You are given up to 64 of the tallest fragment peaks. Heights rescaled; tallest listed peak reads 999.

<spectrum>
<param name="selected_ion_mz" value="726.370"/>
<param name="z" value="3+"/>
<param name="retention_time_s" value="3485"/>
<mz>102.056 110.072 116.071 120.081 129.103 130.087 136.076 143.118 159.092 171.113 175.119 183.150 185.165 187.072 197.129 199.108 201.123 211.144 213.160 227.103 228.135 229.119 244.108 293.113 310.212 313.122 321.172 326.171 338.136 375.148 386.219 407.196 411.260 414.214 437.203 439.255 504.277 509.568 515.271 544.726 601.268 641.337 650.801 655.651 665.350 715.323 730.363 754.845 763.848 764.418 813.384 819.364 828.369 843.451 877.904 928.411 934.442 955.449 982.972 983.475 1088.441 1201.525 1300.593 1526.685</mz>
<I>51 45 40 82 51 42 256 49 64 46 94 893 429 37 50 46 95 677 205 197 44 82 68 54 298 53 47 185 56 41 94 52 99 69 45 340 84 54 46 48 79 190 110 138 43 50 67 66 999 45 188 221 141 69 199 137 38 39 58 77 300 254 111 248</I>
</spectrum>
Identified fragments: 175.119 -> y1 +R; 504.277 -> y4 +SLE; 641.337 -> y5 +H; 321.172 -> y5(2+); 813.384 -> y7 +GD; 407.196 -> y7(2+); 928.411 -> y8 +D; 1088.441 -> y9 +C[Carbamidomethyl]; 544.726 -> y9(2+); 1201.525 -> y10 +L; 601.268 -> y10(2+); 1300.593 -> y11 +V; 650.801 -> y11(2+); 715.323 -> y12(2+) +E; 1526.685 -> y13 +P; 763.848 -> y13(2+); 828.369 -> y14(2+) +E; 877.904 -> y15(2+) +V; 934.442 -> y16(2+) +I; 982.972 -> y17(2+) +P; 655.651 -> y17(3+); 213.160 -> b2 +IV; 310.212 -> b3 +P; 754.845 -> y13-18(2+); 819.364 -> y14-18(2+); 185.165 -> a2; 183.150 -> internal-PI-28; 197.129 -> internal-VP; 199.108 -> internal-EP-28; 201.123 -> internal-SL; 211.144 -> internal-PI; 227.103 -> internal-EP; 229.119 -> internal-VE; 326.171 -> internal-VEP; 439.255 -> internal-PIVE; 665.350 -> internal-PIVEPE; 102.056 -> imm E; 110.072 -> imm H; 983.475 -> y17(2+) isotope
Suggested sequence: IVPIVEPEVLC[Carbamidomethyl]DGDHSLER
Certainty: 0.99
Modifications: carbamidomethylation on C11
Elemental formula: C94H153N25O32S
Calculated monoisotopic mass: 2176.0834 Da
Matched intensity: 82%
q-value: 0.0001
From protein: Fructose-bisphosphate aldolase (LOC116288771, A0A6P8H7K2)
Termini: one end was not made by the enzyme
Order not fixed by the main ion series: I1-V2, G13-D14, S16-E18

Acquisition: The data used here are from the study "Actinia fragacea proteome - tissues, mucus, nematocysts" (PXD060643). Species of origin: Actinia fragacea. Experimental condition: extract: SDT buffer protein extract, trypsin digest. The digest was prepared with trypsin. Instrument used: Q Exactive HF. Fragmentation used: HCD.